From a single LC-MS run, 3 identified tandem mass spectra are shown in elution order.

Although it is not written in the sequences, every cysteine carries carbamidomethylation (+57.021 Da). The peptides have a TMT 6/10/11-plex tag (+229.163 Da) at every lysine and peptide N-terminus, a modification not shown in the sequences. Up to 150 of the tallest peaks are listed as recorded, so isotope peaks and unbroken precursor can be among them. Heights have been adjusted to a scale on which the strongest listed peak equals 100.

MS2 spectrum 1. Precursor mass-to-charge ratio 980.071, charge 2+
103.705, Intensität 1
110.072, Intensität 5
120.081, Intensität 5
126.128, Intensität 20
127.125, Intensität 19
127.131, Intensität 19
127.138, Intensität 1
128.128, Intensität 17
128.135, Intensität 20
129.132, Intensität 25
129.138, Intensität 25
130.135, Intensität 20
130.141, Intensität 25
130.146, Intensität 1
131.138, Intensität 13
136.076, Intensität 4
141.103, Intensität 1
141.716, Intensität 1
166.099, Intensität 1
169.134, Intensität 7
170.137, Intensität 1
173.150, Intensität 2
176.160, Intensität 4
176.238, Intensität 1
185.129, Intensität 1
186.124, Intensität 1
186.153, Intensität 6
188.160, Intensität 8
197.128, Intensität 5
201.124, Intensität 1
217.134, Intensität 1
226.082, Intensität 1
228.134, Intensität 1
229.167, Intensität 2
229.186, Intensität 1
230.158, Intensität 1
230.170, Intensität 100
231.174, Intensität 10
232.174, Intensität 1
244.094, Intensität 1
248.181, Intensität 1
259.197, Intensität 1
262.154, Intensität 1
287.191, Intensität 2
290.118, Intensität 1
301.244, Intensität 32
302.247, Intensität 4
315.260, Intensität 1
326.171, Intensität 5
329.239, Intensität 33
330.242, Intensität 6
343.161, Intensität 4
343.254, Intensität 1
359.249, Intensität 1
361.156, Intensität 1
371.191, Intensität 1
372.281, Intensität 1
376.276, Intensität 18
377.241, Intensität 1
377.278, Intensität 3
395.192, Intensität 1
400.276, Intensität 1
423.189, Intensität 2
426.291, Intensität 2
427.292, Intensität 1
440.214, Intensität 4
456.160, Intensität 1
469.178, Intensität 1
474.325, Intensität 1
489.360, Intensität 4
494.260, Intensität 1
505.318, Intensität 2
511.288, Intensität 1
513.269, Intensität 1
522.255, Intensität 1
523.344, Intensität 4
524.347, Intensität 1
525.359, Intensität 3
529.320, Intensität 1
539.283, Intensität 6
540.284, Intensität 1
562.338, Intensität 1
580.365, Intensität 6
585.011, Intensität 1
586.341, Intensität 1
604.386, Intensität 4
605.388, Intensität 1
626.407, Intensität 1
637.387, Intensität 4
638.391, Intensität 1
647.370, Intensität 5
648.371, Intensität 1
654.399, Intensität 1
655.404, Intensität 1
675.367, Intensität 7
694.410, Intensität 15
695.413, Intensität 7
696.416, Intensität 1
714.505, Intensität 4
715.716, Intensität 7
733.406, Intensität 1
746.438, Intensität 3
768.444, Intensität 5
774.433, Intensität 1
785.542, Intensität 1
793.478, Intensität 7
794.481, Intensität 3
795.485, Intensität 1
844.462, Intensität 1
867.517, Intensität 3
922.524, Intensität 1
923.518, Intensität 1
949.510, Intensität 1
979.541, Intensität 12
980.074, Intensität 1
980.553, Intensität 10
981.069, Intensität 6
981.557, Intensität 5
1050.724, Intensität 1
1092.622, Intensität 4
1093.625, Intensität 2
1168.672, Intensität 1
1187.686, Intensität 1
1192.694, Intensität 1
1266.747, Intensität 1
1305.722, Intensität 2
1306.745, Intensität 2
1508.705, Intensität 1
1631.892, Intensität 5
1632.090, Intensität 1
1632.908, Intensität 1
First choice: VPVENVLGEVGGGFK
Confidence: secure, 99%
Lower-ranked matches: none
Modifications: only the fixed ones | Explained intensity: 74%
Identified fragments: 230.170 (tag ion) | 329.239 (b1) | 301.244 (a1) | 130.141 (reporter) | 129.138 (reporter) | 129.132 (reporter) | 126.128 (reporter) | 128.135 (reporter) | 130.135 (reporter) | 127.131 (reporter) | 127.125 (reporter) | 376.276 (y1) | 128.128 (reporter) | 694.410 (y5) | 131.138 (reporter) | 231.174 (tag ion iso1) | 793.478 (y6) | 695.413 (y5 iso1) | 580.365 (y3) | 539.283 (int. PVENV) | 330.242 (b1 iso1) | 768.444 (b5) | 120.081 (F immonium) | 326.171 (int. PVE) | 440.214 (int. PVEN) | 523.344 (y2) | 302.247 (a1 iso1) | 637.387 (y4) | 1092.622 (y9) | 343.161 (int. VEN) | 867.517 (b6) | 377.278 (y1 iso1) | 794.481 (y6 iso1) | 525.359 (b3) | 426.291 (b2) | 1093.625 (y9 iso1) | 626.407 (a4) | 638.391 (y4 iso1) | 696.416 (y5 iso2) | 980.074 (prec^2+) | 922.524 (y7) | 654.399 (b4) | 524.347 (y2 iso1) | 359.249 (y1-17) | 427.292 (b2 iso1) | 795.485 (y6 iso2) | 232.174 (tag ion iso2) | 540.284 (int. PVENV iso1) | 127.138 (reporter) | 130.146 (reporter)

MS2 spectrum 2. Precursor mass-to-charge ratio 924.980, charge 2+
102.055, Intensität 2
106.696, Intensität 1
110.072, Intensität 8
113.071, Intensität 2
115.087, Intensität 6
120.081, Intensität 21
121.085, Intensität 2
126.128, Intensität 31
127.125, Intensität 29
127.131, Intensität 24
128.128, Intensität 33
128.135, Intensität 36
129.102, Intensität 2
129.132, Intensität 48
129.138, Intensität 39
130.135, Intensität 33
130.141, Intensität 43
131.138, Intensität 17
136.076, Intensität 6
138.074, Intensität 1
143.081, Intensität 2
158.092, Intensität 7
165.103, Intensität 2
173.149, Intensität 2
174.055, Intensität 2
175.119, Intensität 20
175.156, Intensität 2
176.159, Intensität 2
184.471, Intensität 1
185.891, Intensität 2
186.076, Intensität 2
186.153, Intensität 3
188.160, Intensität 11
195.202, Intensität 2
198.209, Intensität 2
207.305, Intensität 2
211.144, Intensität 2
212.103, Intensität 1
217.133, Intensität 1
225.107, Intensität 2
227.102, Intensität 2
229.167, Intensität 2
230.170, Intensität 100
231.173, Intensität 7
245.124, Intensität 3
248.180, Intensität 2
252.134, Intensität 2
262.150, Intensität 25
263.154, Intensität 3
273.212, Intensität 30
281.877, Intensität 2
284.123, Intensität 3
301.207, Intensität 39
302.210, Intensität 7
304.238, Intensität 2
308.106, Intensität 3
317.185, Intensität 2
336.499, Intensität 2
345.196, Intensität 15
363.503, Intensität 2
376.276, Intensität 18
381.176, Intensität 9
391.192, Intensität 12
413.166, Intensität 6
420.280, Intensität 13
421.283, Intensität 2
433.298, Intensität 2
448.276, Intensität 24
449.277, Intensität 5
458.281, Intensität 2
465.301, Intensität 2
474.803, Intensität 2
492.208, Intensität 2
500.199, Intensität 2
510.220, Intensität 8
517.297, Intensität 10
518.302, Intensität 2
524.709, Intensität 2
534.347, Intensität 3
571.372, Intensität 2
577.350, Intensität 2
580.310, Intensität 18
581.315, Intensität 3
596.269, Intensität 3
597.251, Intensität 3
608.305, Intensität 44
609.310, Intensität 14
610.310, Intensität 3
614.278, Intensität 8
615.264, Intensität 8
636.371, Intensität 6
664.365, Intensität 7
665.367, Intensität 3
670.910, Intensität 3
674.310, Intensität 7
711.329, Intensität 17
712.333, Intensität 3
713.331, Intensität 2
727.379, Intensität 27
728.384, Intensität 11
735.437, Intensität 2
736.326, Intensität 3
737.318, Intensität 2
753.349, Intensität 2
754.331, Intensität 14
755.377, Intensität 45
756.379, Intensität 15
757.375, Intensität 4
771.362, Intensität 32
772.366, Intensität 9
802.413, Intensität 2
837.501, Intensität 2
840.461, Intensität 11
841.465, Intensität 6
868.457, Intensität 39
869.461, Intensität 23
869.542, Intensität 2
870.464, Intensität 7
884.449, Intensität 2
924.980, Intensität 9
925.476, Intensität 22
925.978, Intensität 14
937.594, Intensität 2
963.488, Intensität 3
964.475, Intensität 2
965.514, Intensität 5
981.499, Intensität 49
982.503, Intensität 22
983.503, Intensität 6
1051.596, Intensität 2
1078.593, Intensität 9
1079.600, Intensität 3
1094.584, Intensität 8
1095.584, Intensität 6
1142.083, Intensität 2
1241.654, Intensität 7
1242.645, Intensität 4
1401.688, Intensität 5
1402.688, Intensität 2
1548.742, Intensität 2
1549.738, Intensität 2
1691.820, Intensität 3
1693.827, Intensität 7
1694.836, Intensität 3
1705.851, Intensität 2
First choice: AFCFLPLPPGEESR
Confidence: secure, 99%
Lower-ranked matches: none
Modifications: only the fixed ones | Explained intensity: 80%
Identified fragments: 230.170 (tag ion) | 981.499 (y9) | 129.132 (reporter) | 755.377 (b4) | 608.305 (b3) | 130.141 (reporter) | 129.138 (reporter) | 868.457 (b5) | 301.207 (b1) | 128.135 (reporter) | 128.128 (reporter) | 130.135 (reporter) | 771.362 (y7) | 126.128 (reporter) | 273.212 (a1) | 127.125 (reporter) | 727.379 (a4) | 262.150 (y2) | 448.276 (b2) | 127.131 (reporter) | 869.461 (b5 iso1) | 982.503 (y9 iso1) | 120.081 (F immonium) | 175.119 (y1) | 580.310 (a3) | 131.138 (reporter) | 756.379 (b4 iso1) | 609.310 (b3 iso1) | 754.331 (y7-17) | 420.280 (a2) | 391.192 (y3) | 840.461 (a5) | 728.384 (a4 iso1) | 924.980 (prec^2+) | 1078.593 (b7) | 381.176 (int. PPGE) | 772.366 (y7 iso1) | 1094.584 (y10) | 510.220 (int. PPGEE) | 302.210 (b1 iso1) | 1241.654 (y11) | 158.092 (y1-17) | 674.310 (y6) | 231.173 (tag ion iso1) | 870.464 (b5 iso2) | 983.503 (y9 iso2) | 841.465 (a5 iso1) | 413.166 (int. PGEE) | 1095.584 (y10 iso1) | 965.514 (b6) | 1401.688 (y12) | 449.277 (b2 iso1) | 245.124 (y2-17) | 581.315 (a3 iso1) | 610.310 (b3 iso2) | 263.154 (y2 iso1) | 1079.600 (b7 iso1) | 284.123 (int. PGE) | 308.106 (int. FC) | 963.488 (y9-18) | 597.251 (int. PPGEES) | 1549.738 (y13 iso1) | 1402.688 (y12 iso1) | 884.449 (y8) | 421.283 (int. LPLP) | 211.144 (int. LP) | 753.349 (y7-18) | 1548.742 (y13) | 964.475 (y9-17) | 500.199 (int. PGEES) | 102.055 (E immonium) | 121.085 (F immonium iso1) | 252.134 (int. PPG)

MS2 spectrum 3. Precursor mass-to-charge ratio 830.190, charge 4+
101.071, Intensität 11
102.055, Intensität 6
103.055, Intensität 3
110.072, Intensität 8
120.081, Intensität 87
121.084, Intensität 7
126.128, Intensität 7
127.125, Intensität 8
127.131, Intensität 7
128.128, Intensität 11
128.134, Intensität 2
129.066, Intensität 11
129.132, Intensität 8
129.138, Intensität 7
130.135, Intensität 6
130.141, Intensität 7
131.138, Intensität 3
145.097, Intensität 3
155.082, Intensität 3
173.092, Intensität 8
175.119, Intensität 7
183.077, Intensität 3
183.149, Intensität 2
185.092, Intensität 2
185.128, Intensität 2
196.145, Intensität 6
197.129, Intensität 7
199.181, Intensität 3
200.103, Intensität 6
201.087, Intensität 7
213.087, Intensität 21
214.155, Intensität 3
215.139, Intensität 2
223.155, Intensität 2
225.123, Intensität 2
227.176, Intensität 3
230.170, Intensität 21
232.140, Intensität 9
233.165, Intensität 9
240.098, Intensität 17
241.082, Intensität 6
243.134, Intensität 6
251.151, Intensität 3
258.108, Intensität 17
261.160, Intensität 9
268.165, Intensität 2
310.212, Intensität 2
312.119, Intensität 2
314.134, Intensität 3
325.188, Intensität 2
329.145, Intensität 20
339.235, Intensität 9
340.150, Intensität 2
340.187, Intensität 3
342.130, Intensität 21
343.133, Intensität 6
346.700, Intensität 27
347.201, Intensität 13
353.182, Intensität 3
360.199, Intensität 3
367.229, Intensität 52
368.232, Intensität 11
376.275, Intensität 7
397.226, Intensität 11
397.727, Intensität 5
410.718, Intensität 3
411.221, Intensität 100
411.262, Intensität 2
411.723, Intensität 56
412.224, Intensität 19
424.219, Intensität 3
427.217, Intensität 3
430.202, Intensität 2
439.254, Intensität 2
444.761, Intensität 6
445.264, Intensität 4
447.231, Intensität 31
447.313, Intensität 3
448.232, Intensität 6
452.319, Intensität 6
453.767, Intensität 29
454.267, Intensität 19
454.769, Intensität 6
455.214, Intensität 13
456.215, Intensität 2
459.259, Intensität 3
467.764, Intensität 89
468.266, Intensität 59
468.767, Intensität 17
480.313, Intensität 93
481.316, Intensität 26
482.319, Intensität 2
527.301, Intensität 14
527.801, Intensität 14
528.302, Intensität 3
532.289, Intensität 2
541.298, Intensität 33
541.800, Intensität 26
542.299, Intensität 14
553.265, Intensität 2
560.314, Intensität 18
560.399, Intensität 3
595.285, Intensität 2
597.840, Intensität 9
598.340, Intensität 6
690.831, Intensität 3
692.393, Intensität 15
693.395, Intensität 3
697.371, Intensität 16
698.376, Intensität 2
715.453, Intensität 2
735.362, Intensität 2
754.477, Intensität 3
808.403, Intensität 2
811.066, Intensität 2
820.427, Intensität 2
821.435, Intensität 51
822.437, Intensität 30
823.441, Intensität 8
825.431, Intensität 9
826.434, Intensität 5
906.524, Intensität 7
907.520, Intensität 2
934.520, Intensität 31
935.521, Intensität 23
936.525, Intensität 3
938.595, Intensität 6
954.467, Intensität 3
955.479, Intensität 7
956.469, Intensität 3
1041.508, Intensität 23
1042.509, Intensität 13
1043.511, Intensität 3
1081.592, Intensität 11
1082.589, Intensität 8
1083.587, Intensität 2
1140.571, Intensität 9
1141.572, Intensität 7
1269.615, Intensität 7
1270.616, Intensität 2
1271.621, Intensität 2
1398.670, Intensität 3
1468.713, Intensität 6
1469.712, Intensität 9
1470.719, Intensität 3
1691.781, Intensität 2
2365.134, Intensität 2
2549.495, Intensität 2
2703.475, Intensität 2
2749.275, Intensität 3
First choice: HIPDEIFLLTAEQIAQEVSEQHLSQGR
Confidence: secure, 99%
Lower-ranked matches: none
Modifications: only the fixed ones | Explained intensity: 87%
Identified fragments: 411.221 (b5^2+) | 480.313 (b2) | 467.764 (b6^2+) | 120.081 (F immonium) | 468.266 (b6^2+ iso1) | 411.723 (b5^2+ iso1) | 367.229 (b1) | 821.435 (b5) | 541.298 (b7^2+) | 447.231 (y4) | 934.520 (b6) | 822.437 (b5 iso1) | 346.700 (b4^2+) | 481.316 (b2 iso1) | 541.800 (b7^2+ iso1) | 935.521 (b6 iso1) | 1041.508 (y9) | 230.170 (tag ion) | 213.087 (int. PD) | 342.130 (int. PDE) | 329.145 (int. AEQ) | 412.224 (b5^2+ iso2) | 560.314 (y5) | 258.108 (int. EQ) | 468.767 (b6^2+ iso2) | 240.098 (int. EQ-18) | 697.371 (y6) | 692.393 (b4) | 542.299 (b7^2+ iso2) | 1042.509 (y9 iso1) | 455.214 (int. IPDE) | 347.201 (b4^2+ iso1) | 101.071 (Q immonium) | 1081.592 (b7) | 128.128 (reporter) | 368.232 (b1 iso1) | 825.431 (y7) | 233.165 (int. IF-28) | 339.235 (a1) | 597.840 (b8^2+) | 261.160 (int. IF) | 1140.571 (y10) | 1469.712 (y13 iso1) | 232.140 (y2) | 173.092 (int. TA) | 129.132 (reporter) | 1082.589 (b7 iso1) | 823.441 (b5 iso2) | 127.125 (reporter) | 110.072 (H immonium) | 175.119 (y1) | 197.129 (int. LT-18) | 1141.572 (y10 iso1) | 129.138 (reporter) | 130.141 (reporter) | 121.084 (F immonium iso1) | 1269.615 (y11) | 906.524 (a6) | 126.128 (reporter) | 955.479 (y17^2+) | 201.087 (int. AE) | 127.131 (reporter) | 102.055 (E immonium) | 452.319 (a2) | 243.134 (int. EI) | 343.133 (int. PDE iso1) | 200.103 (int. AQ) | 1468.713 (y13) | 448.232 (y4 iso1) | 130.135 (reporter) | 598.340 (b8^2+ iso1) | 826.434 (y7 iso1) | 131.138 (reporter) | 954.467 (y8) | 183.077 (int. AE-18) | 199.181 (int. LL-28) | 1043.511 (y9 iso2) | 936.525 (b6 iso2) | 340.187 (y6-18^2+) | 693.395 (b4 iso1) | 145.097 (int. TA-28) | 227.176 (int. LL) | 1470.719 (y13 iso2) | 155.082 (int. TA-18) | 690.831 (y12-17^2+) | 360.199 (y3) | 251.151 (int. HL) | 1083.587 (b7 iso2) | 128.134 (reporter) | 482.319 (b2 iso2) | 185.092 (int. PD-28) | 532.289 (b7-18^2+) | 1270.616 (y11 iso1) | 215.139 (int. LT) | 907.520 (a6 iso1) | 808.403 (y7-17) | 223.155 (int. HL-28) | 456.215 (int. IPDE iso1) | 185.128 (int. IA) | 1271.621 (y11 iso2) | 698.376 (y6 iso1) | 225.123 (int. EI-18) | 430.202 (y4-17)

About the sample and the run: Sample origin: Mus musculus. Sample details: strain: C57BL/6 background; material: tibialis anterior muscle; health: mixed: healthy and Duchenne muscular dystrophy models; multiplexed genotypes: wild type, mdx, mdx52 (3 mice each); fraction: IEF fraction 53. Enzyme: trypsin. Acquisition details: instrument Q Exactive, fragmentation HCD.